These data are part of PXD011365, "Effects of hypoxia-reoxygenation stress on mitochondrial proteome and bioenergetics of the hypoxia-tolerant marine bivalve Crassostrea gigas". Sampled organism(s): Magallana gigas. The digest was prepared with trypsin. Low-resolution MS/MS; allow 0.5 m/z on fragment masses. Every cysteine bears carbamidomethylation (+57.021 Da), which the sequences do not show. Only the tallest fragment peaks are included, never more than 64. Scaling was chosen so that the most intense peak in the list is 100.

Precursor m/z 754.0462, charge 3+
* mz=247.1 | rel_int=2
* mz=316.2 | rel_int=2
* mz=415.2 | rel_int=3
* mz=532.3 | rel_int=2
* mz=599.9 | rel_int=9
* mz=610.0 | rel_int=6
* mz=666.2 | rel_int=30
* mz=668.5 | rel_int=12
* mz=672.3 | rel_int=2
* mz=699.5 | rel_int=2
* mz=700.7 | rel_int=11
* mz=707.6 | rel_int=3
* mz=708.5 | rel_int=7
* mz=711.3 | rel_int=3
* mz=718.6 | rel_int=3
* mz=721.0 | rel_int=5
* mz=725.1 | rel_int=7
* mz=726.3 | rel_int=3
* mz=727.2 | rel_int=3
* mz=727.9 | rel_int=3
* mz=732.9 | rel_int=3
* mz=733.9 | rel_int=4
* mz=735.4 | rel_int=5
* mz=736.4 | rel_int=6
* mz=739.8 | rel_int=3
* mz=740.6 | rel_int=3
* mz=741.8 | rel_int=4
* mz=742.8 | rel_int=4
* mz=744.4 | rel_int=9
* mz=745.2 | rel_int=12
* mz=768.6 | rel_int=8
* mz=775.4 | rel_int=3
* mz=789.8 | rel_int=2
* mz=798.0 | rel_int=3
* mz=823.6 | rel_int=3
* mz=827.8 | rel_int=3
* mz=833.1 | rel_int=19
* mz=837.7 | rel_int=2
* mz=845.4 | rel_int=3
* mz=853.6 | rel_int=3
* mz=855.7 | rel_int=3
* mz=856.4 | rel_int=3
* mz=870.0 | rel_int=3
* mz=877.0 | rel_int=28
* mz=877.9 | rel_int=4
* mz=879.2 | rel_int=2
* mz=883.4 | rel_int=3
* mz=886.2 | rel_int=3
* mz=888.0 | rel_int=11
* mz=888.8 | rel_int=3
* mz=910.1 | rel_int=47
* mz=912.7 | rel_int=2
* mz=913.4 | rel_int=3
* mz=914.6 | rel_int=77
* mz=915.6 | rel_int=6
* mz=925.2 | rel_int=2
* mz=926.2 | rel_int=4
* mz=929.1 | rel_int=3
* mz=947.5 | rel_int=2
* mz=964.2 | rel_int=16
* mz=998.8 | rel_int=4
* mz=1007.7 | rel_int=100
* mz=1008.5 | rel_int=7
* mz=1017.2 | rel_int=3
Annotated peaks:
- 247.1: b2+
- 415.2: b4-H2O+
- 532.3: y4+
- 599.9: y10++
- 666.2: y17-H2O+++
- 668.5: y11++
- 744.4: b13++
- 768.6: y13++
- 833.1: y14++
- 845.4: y7+
- 914.6: y15++
- 964.2: y16++
- 1007.7: y17++
Interpretation: VFSVYESLHPQQAELLEDR
Probability: 99%
Could also be: none
Molecular formula: C101H154N26O33; Error: -0.2 ppm; Share of listed intensity explained: 52%; Backbone bonds with an ion: 10 of 18; From protein: Uncharacterized protein (A0A8W8KMN9); Position in protein: 674-692; Species: Magallana gigas; Precursor neutral mass: 2259.117 Da; Order taken from the database: V1-F2, S7-L8, P10-Q12, E14-L15, L16-R19